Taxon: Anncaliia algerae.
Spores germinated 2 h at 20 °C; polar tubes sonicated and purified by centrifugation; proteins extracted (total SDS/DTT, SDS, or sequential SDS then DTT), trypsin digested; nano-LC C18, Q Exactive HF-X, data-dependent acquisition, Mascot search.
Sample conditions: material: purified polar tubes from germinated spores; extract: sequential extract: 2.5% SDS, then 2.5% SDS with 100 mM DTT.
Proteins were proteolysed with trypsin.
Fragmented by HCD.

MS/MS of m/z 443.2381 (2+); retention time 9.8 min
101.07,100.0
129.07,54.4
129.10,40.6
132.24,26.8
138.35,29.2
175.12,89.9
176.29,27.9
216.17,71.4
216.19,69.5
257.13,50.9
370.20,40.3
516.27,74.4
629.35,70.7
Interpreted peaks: {"175.12": "y1", "516.27": "y4", "629.35": "y5", "129.07": "b2", "257.13": "b3", "101.07": "a2"}
Best hit: AGQLGFHR, probability 0.99
Mods: none; Elemental formula: C39H60N14O10; Error: -0.0 ppm; Share of listed intensity explained: 59%; Cleavages seen: 4 of 7; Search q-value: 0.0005; Protein: 60S ribosomal protein L3 (H312_03065, A0A059EXY0); Residues: 265-272; Protein's organism: Anncaliia algerae; Measured neutral mass: 884.462 Da